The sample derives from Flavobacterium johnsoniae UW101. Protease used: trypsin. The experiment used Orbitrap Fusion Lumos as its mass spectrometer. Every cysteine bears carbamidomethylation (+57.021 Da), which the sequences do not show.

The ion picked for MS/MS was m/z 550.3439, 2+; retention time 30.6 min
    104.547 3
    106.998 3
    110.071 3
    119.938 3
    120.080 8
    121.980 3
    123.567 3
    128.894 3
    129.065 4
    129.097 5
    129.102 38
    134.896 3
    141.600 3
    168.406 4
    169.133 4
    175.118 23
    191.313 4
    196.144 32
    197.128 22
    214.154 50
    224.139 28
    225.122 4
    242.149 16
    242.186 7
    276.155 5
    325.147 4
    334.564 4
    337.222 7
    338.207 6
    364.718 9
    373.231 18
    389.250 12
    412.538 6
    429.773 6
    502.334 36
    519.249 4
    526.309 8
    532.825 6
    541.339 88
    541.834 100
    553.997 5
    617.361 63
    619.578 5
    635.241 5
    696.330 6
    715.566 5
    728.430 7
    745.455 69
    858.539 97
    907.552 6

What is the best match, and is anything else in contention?
- QIIKDLTIR (confidence 0.99)

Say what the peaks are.
175.12 [y1+], 214.15 [a2+], 224.14 [b2-H2O+], 225.12 [b2-NH3+], 242.15 [b2+], 242.19 [int IK], 337.22 [b3-H2O+], 338.21 [b3-NH3+], 364.72 [y6-NH3++], 373.23 [y6++], 389.25 [y3+], 429.77 [y7++], 502.33 [y4+], 541.34 [precursor-H2O++], 541.83 [precursor-NH3++], 617.36 [y5+], 728.43 [y6-NH3+], 745.46 [y6+], 858.54 [y7+], 907.55 [b8-H2O+]

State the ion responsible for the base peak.
m/z 541.834 represents precursor-NH3++, namely the whole peptide after loss of ammonia.

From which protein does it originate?
chorismate mutase (Fjoh_0514, A5FML3), residues 252 to 260.

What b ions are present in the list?
b2.